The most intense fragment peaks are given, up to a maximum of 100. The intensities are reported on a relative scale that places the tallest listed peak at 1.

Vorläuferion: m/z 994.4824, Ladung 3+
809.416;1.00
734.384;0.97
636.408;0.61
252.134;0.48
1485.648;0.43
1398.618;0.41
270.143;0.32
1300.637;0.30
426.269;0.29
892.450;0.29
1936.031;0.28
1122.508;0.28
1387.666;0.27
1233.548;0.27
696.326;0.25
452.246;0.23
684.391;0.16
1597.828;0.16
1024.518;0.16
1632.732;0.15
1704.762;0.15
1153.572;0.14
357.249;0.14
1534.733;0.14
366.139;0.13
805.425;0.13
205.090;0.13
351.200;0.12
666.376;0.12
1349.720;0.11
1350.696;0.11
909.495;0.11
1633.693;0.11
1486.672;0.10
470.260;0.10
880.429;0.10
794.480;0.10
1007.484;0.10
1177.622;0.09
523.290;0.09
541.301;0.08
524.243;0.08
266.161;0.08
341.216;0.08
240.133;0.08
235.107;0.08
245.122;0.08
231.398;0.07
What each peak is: 357.25: y3 +PLK | 524.24: y4 +S(+79.97) | 734.38: y6 +PL | 805.43: y7 +A | 892.45: y8 +S | 1007.48: y9 +D | 1122.51: y10 +D | 1398.62: y12 +FE | 1485.65: y13 +S | 1632.73: y14 +F | 266.16: b2 +HK | 696.33: b6 | 809.42: b7 +I | 1177.62: b11 | 1349.72: b13 +TA | 426.27: y4-H3PO4 | 636.41: y6-H3PO4 | 794.48: y8-H3PO4 | 909.50: y9-H3PO4 | 1153.57: y11-H3PO4 | 1233.55: y11-H2O | 1300.64: y12-H3PO4 | 1387.67: y13-H3PO4 | 1534.73: y14-H3PO4 | 235.11: int(FS) | 252.13: int(PAT-H2O) | 270.14: int(PAT) | 470.26: int(PATVT) | 541.30: int(PATVTA)
Top candidate: HKSDVEIPATVTAFSFEDDSAPLS(+79.97)PLK, probability 0.99
Formula: C130H202N31O47P
Mass error: +4.9 ppm
Intensity explained: 76%
Bonds covered: 14 of 26
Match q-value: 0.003
Taxon: Mus musculus
Residues whose order the peaks leave open: H1-K2, S3-E6, P8-V11, T12-A13, F16-E17, P22-L23, P25-K27

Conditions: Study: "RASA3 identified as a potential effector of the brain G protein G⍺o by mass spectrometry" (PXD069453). Source species: Mus musculus. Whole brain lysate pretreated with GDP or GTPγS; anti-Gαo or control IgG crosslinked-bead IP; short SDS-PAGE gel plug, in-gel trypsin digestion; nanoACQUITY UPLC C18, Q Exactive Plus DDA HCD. Sample details: material: whole brain lysate immunoprecipitate; treatment: anti-Gαo IP, GDP; dose: 100 µM nucleotide; extract: gel plug in-gel tryptic digest. Protease: trypsin. Acquisition instrument: Q Exactive Plus.